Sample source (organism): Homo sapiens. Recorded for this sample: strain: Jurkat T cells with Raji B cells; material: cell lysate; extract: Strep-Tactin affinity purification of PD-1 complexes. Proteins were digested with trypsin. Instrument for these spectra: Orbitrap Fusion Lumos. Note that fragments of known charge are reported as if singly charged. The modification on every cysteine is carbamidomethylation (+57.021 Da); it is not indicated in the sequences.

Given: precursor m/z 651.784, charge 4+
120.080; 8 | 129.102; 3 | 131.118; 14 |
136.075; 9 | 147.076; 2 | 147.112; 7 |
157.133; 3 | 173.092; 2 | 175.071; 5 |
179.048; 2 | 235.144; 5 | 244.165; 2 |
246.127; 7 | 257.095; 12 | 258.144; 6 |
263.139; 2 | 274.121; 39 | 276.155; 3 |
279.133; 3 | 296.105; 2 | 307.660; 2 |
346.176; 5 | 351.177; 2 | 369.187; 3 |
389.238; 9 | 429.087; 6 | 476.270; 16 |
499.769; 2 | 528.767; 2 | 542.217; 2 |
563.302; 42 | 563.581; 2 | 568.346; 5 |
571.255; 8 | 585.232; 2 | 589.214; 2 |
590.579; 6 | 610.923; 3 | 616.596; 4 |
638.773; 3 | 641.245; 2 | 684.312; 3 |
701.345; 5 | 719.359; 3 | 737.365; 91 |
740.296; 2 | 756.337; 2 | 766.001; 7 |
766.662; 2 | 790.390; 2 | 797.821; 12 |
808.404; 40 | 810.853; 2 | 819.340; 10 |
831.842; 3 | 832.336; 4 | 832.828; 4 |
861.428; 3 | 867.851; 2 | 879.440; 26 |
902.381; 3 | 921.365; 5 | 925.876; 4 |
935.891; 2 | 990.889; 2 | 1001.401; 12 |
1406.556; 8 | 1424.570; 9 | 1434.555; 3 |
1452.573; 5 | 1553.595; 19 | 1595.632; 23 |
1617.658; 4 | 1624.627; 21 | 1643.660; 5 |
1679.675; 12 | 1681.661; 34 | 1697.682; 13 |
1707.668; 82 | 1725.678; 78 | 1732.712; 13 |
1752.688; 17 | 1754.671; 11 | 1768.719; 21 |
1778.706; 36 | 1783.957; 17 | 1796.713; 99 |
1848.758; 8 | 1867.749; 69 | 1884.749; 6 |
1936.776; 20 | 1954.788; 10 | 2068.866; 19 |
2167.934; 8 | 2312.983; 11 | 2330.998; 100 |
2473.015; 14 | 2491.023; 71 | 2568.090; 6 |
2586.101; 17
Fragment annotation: 120.08 is imm(F); 129.10 is y1-H2O; 136.08 is imm(Y); 147.08 is int. SS-CO; 147.11 is y1; 173.09 is int. AT; 175.07 is int. SS; 235.14 is int. YV-CO; 246.13 is a2; 258.14 is y2-H2O; 263.14 is int. YV; 274.12 is b2; 276.16 is y2; 369.19 is y7++; 389.24 is y3; 476.27 is y4; 563.30 is y5; 719.36 is y7-H2O; 737.37 is y7; 790.39 is y8-H2O; 808.40 is y8; 861.43 is y9-H2O; 879.44 is y9; 1406.56 is b11; 1553.60 is b12; 1624.63 is b13; 1697.68 is a14; 1707.67 is b14-H2O; 1725.68 is b14; 1732.71 is b15-CH4SO; 1768.72 is a15; 1778.71 is b15-H2O; 1796.71 is b15; 1867.75 is b16; 1884.75 is y17; 1936.78 is b17-H2O; 1954.79 is b17; 2068.87 is y19; 2167.93 is y20; 2312.98 is y21-H2O; 2331.00 is y21; 2473.02 is y22-H2O; 2491.02 is y22
Ranking:
- LCYVALDFEQEM[+15.9949]ATAASSSSLEK with a calcium ion in place of two protons (+37.947 Da); the site is not settled (confidence 90%)
Measured neutral mass: 2603.107 Da